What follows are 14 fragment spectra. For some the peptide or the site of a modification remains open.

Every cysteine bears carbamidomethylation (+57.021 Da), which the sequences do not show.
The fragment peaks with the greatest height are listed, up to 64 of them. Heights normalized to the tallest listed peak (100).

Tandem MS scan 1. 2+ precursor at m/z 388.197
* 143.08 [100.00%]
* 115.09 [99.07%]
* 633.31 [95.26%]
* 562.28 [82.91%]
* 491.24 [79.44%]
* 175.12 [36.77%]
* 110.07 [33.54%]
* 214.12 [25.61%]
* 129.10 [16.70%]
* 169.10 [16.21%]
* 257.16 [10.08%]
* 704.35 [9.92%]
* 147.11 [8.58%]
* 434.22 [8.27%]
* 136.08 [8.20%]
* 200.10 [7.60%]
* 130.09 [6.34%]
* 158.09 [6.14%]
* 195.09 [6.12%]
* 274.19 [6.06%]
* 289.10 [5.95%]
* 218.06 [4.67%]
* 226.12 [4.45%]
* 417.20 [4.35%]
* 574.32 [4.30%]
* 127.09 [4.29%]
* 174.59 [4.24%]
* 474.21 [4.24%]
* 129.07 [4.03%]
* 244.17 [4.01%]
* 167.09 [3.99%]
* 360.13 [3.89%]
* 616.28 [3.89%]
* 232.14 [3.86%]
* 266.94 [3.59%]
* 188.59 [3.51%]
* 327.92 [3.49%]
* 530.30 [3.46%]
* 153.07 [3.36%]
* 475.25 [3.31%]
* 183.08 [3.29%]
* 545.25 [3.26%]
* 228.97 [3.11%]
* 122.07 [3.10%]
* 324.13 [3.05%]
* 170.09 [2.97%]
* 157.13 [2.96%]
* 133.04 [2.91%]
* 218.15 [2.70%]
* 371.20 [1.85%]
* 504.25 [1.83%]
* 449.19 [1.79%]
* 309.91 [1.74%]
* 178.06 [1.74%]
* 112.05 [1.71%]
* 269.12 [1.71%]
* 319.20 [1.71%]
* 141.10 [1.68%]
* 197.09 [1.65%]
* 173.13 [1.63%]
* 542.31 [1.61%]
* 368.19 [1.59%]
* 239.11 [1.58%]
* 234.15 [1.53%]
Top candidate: AAAAGCVR (prob. 0.98)
Fragment matches: a2 (115.09), internal-AG (129.07), imm C(cam) (133.04), b2 (143.08), y1-NH3 (158.09), y1 (175.12), internal-AAG (200.10), b3 (214.12), internal-GC (218.06), y2-NH3 (257.16), y2 (274.19), internal-AGC (289.10), internal-AAGC (360.13), y3 (434.22), y4-NH3 (474.21), y4 (491.24), y5-NH3 (545.25), y5 (562.28), y6-NH3 (616.28), y6 (633.31), y7 (704.35)

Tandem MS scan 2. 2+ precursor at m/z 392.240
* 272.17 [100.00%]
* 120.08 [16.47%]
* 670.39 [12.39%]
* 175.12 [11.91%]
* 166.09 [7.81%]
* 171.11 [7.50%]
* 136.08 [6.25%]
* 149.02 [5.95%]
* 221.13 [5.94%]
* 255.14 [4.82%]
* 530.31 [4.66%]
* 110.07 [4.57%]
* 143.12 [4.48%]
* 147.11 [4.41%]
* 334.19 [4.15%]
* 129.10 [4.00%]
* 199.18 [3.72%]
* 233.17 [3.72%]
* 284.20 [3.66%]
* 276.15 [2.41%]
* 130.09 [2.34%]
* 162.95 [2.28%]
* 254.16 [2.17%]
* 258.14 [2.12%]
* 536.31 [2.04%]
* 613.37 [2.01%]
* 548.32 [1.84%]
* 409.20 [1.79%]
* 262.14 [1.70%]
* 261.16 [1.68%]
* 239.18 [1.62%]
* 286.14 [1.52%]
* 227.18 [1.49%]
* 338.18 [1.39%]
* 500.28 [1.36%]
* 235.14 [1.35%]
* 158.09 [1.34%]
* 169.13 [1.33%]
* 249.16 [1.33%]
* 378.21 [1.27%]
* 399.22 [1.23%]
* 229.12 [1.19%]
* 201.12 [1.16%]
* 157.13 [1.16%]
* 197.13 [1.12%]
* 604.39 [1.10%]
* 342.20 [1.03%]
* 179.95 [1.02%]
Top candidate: IGLLDPR (prob. 0.65)
Fragment matches: a2 (143.12), y1-NH3 (158.09), b2 (171.11), y1 (175.12), internal-LL-CO (199.18), internal-LD-CO (201.12), internal-LL (227.18), internal-LD (229.12), y2-H2O (254.16), y2-NH3 (255.14), y2 (272.17), b3 (284.20), internal-LLD (342.20), internal-GLLD (399.22), y4 (500.28), y5 (613.37), y6 (670.39)

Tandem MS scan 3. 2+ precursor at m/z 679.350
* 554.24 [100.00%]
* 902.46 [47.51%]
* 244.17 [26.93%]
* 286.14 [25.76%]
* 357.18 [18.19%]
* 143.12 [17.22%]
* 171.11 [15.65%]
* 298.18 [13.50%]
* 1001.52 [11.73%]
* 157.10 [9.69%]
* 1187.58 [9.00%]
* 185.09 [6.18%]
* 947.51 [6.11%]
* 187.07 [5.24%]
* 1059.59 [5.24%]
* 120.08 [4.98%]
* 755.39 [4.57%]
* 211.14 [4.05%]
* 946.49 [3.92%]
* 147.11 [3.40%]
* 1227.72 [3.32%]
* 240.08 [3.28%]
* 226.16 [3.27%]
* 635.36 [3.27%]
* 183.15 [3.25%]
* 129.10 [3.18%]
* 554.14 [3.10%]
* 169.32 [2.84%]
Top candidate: no peptide assigned

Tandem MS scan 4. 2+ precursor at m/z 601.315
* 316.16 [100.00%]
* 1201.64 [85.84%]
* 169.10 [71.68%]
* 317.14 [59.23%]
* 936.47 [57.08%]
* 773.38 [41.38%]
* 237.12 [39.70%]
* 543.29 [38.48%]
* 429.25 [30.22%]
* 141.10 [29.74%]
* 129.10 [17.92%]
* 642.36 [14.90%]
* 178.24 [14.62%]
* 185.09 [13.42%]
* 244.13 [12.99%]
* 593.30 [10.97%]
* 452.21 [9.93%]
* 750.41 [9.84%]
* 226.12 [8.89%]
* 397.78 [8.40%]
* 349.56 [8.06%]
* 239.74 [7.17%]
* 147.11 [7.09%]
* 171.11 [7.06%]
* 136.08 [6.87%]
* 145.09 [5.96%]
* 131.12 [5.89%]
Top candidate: none found

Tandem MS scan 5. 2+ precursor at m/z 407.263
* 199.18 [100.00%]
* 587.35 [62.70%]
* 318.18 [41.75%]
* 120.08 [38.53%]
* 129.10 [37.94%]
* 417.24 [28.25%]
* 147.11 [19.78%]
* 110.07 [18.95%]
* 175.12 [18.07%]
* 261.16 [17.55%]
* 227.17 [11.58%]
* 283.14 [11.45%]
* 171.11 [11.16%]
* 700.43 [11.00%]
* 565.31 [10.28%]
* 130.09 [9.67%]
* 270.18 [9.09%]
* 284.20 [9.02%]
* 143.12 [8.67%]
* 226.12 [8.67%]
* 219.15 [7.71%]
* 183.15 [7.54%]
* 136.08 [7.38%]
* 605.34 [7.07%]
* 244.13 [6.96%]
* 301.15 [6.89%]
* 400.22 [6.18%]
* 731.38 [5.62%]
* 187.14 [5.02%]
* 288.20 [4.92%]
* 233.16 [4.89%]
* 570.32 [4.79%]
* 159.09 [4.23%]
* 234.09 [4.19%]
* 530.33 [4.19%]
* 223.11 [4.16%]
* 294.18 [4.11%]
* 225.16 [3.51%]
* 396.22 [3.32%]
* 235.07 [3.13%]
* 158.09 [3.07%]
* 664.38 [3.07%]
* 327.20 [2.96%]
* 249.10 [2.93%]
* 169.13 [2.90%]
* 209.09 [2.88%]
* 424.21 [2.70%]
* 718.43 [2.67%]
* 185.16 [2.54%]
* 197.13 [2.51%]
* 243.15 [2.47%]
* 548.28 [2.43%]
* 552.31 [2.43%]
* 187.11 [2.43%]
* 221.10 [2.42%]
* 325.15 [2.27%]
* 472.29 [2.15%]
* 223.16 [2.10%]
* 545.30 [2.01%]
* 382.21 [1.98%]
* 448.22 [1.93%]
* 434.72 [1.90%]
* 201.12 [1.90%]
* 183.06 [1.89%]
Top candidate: LIGLVGNK (prob. 0.98)
Fragment matches: y1-H2O (129.10), y1-NH3 (130.09), internal-IG-CO (143.12), y1 (147.11), internal-IG (171.11), a2 (199.18), b2 (227.17), y2-H2O (243.15), y2-NH3 (244.13), y2 (261.16), b3 (284.20), y6++ (294.18), y3-NH3 (301.15), y3 (318.18), internal-GLVG (327.20), y4-NH3 (400.22), y4 (417.24), y5 (530.33), y6-NH3 (570.32), y6 (587.35), y7 (700.43)

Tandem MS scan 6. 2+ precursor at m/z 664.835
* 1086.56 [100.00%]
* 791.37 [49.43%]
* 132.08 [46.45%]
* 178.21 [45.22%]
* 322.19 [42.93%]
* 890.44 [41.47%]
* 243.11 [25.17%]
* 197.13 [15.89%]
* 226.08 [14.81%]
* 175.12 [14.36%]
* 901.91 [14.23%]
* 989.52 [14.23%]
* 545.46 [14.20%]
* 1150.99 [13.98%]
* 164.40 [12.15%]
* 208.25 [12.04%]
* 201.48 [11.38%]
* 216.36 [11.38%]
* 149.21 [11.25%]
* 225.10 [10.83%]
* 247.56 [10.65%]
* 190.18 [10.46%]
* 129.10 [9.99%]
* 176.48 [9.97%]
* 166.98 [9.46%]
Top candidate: NQPVVMVQNGDK (prob. 0.90)
Fragment matches: y1-H2O (129.10), internal-PV (197.13), b2-H2O (225.10), b2-NH3 (226.08), b2 (243.11), y7 (791.37), y8 (890.44), y9 (989.52), y10 (1086.56)

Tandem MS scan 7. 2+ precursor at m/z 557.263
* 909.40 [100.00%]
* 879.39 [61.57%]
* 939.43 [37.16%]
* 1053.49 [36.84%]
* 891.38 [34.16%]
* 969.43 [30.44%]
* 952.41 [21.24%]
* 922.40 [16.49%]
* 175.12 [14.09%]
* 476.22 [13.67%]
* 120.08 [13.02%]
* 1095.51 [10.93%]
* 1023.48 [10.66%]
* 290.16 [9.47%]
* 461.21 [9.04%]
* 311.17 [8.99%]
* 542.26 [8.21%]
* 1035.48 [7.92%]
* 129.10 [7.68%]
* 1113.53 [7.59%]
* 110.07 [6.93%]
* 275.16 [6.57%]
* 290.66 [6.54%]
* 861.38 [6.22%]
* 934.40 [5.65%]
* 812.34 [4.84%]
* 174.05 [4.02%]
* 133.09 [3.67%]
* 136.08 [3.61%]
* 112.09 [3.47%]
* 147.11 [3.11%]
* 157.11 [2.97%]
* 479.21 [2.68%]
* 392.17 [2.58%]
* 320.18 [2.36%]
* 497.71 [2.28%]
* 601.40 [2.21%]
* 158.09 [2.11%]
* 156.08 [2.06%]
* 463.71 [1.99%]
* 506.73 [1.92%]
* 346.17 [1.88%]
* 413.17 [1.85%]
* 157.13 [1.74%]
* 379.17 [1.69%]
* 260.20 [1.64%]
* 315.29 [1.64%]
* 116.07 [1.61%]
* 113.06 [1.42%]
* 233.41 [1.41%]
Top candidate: not identified

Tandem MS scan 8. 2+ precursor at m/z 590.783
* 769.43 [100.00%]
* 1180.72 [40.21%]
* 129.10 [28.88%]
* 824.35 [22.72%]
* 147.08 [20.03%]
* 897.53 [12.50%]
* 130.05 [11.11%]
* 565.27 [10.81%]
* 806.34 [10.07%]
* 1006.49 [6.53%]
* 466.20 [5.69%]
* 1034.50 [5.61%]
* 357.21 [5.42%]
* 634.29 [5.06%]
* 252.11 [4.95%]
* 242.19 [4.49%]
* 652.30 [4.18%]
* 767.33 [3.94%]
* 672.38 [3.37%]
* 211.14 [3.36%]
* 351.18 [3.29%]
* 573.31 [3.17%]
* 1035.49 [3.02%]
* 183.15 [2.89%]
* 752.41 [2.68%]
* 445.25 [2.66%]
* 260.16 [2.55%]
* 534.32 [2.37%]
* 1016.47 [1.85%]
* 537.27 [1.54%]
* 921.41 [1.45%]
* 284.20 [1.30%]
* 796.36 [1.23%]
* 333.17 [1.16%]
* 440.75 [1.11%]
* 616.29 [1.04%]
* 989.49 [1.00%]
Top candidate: unknown

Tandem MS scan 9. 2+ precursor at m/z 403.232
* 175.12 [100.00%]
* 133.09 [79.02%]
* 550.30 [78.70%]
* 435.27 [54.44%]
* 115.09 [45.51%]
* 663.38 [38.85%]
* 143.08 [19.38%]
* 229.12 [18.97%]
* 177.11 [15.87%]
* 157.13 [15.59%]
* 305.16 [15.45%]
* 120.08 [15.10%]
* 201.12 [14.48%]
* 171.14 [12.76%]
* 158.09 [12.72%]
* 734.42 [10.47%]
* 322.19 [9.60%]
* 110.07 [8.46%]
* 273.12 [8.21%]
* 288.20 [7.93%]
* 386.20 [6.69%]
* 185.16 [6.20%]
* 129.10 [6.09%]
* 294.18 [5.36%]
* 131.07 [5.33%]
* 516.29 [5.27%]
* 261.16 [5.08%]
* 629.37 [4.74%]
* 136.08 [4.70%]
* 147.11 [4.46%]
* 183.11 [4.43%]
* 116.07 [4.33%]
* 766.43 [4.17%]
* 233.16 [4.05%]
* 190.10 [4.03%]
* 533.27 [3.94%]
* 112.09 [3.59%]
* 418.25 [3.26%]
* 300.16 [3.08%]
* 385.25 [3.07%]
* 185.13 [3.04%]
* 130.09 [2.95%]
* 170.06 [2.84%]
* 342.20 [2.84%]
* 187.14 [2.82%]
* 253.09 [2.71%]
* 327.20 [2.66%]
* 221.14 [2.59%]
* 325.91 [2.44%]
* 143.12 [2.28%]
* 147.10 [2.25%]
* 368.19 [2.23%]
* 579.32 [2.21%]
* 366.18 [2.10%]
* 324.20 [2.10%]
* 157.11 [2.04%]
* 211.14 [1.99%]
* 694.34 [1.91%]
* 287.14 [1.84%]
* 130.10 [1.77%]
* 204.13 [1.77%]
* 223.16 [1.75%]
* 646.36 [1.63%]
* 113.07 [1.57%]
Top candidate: AAIDLFR (prob. 0.95)
Fragment matches: imm R-NH3 (112.09), a2 (115.09), imm F (120.08), b2 (143.08), y1-H2O (157.11), internal-AI-CO (157.13), y1-NH3 (158.09), y1 (175.12), internal-AI (185.13), internal-ID-CO (201.12), internal-ID (229.12), internal-LF-CO (233.16), internal-LF (261.16), internal-AID (300.16), y2-NH3 (305.16), y2 (322.19), internal-IDL (342.20), y3-NH3 (418.25), y3 (435.27), y4-NH3 (533.27), y4 (550.30), y5-NH3 (646.36), y5 (663.38), y6 (734.42)

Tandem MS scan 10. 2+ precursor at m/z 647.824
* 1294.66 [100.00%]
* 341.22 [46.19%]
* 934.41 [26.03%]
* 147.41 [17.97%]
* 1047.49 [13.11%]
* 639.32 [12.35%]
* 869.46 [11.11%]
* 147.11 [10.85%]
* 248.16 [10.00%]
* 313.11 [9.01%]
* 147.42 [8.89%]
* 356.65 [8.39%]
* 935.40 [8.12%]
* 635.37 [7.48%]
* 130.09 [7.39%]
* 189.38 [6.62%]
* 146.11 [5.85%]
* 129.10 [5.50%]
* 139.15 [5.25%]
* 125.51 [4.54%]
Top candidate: unidentified

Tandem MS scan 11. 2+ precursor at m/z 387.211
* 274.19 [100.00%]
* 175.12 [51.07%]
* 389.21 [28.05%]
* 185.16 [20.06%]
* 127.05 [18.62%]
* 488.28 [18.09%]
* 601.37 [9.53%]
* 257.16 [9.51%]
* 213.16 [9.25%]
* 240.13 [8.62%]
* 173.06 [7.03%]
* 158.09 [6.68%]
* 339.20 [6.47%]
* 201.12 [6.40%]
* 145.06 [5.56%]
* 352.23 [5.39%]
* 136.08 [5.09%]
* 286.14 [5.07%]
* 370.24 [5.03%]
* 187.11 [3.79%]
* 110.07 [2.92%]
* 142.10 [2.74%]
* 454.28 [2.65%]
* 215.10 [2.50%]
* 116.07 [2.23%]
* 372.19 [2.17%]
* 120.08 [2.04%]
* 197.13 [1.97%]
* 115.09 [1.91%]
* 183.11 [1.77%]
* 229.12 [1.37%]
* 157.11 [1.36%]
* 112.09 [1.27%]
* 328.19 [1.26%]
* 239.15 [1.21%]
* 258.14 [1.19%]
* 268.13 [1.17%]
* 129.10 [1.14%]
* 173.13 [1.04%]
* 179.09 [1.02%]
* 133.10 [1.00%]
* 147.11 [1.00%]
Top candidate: GDLVDVR (prob. 0.80)
Fragment matches: imm R-NH3 (112.09), a2 (145.06), y1-H2O (157.11), y1-NH3 (158.09), b2 (173.06), y1 (175.12), internal-LV-CO (185.16), internal-VD-CO (187.11), internal-DL-CO (201.12), internal-LV (213.16), internal-VD (215.10), internal-DL (229.12), y2-NH3 (257.16), a3 (258.14), b3-H2O (268.13), y2 (274.19), b3 (286.14), internal-DLV (328.19), y3-NH3 (372.19), y3 (389.21), y4 (488.28), y5 (601.37)

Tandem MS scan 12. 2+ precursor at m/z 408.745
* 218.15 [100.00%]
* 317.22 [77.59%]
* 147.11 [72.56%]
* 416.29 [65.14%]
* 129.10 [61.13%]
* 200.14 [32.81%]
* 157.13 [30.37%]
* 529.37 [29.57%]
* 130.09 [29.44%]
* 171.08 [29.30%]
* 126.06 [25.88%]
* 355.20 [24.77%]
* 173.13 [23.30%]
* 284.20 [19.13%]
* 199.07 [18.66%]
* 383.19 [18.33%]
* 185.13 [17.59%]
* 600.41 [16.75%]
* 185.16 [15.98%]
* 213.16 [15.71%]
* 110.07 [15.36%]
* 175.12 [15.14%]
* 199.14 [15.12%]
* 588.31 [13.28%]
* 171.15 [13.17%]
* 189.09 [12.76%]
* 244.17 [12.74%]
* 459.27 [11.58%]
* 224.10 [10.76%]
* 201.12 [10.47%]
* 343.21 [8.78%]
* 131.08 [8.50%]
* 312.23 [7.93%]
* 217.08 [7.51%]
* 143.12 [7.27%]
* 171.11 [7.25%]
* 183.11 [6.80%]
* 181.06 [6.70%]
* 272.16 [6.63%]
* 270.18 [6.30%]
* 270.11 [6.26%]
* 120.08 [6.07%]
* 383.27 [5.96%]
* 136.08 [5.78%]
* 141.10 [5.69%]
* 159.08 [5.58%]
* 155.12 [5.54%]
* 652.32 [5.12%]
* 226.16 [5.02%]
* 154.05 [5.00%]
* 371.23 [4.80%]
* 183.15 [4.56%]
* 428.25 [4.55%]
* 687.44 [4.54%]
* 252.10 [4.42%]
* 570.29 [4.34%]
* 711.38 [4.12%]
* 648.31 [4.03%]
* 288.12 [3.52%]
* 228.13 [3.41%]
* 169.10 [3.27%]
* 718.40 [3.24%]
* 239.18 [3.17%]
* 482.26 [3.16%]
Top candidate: ESALVVAK (prob. 0.99)
Fragment matches: y1-H2O (129.10), y1-NH3 (130.09), internal-SA-CO (131.08), internal-VA-CO (143.12), y1 (147.11), internal-AL-CO (157.13), internal-SA (159.08), internal-VA (171.11), internal-VV-CO (171.15), internal-AL (185.13), internal-LV-CO (185.16), a2 (189.09), b2-H2O (199.07), internal-VV (199.14), y2-H2O (200.14), y2-NH3 (201.12), internal-LV (213.16), b2 (217.08), y2 (218.15), b3-H2O (270.11), internal-VVA (270.18), internal-SAL (272.16), internal-ALV (284.20), b3 (288.12), internal-LVV (312.23), y3 (317.22), internal-SALV (371.23), b4-H2O (383.19), internal-ALVV (383.27), y4 (416.29), b5-H2O (482.26), y5 (529.37), y6 (600.41), y7 (687.44)

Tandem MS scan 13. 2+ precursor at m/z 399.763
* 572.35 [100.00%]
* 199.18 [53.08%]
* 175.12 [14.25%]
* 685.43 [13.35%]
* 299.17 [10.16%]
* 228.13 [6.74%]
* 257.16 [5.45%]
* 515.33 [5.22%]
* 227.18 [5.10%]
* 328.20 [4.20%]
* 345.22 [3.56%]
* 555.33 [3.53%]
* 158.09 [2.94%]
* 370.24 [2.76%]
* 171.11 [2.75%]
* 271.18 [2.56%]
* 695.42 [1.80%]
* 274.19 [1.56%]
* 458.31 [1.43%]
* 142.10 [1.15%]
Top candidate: LIGGLAVR (prob. 0.99)
Fragment matches: y1-NH3 (158.09), internal-IG (171.11), y1 (175.12), a2 (199.18), b2 (227.18), internal-IGG (228.13), y2-NH3 (257.16), y2 (274.19), internal-GGLA (299.17), y3-NH3 (328.20), y3 (345.22), y4 (458.31), y5 (515.33), y6-NH3 (555.33), y6 (572.35), y7 (685.43)

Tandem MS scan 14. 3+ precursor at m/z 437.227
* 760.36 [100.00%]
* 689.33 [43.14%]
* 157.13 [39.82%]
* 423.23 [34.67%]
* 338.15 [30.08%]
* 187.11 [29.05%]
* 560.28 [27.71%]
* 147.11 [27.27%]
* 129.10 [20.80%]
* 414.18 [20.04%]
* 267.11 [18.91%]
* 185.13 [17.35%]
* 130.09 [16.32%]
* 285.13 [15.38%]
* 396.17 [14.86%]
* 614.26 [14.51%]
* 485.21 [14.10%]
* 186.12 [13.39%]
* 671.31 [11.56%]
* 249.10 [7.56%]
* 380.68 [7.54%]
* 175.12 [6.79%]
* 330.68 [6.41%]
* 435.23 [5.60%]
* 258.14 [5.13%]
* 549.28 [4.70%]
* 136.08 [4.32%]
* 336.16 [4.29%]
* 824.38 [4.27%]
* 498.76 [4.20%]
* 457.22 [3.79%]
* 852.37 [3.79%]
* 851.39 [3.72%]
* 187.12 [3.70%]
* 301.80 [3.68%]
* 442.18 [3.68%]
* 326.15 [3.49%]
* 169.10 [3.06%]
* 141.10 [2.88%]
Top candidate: unknown

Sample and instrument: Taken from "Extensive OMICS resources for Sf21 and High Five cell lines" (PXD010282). The study's record names Spodoptera frugiperda and Trichoplusia ni. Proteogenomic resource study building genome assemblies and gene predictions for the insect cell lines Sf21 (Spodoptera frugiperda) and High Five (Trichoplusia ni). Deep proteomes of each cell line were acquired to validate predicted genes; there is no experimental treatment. Digested with trypsin. Multiply charged fragments may be listed at their singly charged m/z, since the data were charge-deconvoluted.